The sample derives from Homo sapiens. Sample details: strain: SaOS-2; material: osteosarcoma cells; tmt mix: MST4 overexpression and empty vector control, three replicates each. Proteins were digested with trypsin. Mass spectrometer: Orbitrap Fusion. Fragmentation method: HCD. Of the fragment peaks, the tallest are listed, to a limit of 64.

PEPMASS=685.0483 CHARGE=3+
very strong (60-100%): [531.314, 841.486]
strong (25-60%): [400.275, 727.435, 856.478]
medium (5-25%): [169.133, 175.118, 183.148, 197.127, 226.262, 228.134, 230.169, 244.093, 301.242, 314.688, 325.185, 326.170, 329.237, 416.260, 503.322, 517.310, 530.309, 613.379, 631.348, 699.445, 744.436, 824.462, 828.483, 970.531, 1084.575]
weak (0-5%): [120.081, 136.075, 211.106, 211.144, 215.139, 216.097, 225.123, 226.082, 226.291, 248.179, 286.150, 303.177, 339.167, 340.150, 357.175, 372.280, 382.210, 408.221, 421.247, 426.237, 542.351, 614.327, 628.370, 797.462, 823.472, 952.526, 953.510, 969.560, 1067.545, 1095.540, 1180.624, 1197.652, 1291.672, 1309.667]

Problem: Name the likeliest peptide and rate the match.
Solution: (tmt)-VAMPVELNEPLNTLQR, 99%

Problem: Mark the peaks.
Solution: 169.13 = int. PV-CO, 175.12 = y1, 183.15 = int. PL-CO, 197.13 = int. PV, 211.14 = int. PL, 215.14 = int. TL, 216.10 = int. NT, 226.08 = int. NE-H2O, 228.13 = int. LN, 230.17 = whole tag, 244.09 = int. NE, 286.15 = y2-NH3, 301.24 = a1, 303.18 = y2, 325.19 = int. PLN, 326.17 = int. PVE, 329.24 = b1, 339.17 = int. ELN-H2O, 357.18 = int. ELN, 372.28 = a2, 400.28 = b2, 416.26 = y3, 421.25 = y7²⁺, 426.24 = int. PLNT, 503.32 = a3, 517.31 = y4, 531.31 = b3, 614.33 = y5-NH3, 628.37 = b4, 631.35 = y5, 699.45 = a5, 727.44 = b5, 744.44 = y6, 823.47 = y7-H2O, 824.46 = y7-NH3, 828.48 = a6, 841.49 = y7, 856.48 = b6, 952.53 = y8-H2O, 953.51 = y8-NH3, 969.56 = b7, 970.53 = y8, 1067.55 = y9-NH3, 1084.58 = y9, 1180.62 = y10-NH3, 1197.65 = y10, 1309.67 = y11-NH3

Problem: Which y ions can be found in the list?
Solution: y1, y2, y3, y4, y5, y6, y7, y8, y9 and y10.

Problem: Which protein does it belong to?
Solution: Oxysterol-binding protein-related protein 3 (OSBPL3, Q9H4L5), residues 543 to 558.

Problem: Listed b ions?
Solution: b1, b2, b3, b4, b5, b6 and b7.

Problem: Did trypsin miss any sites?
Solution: Zero missed sites.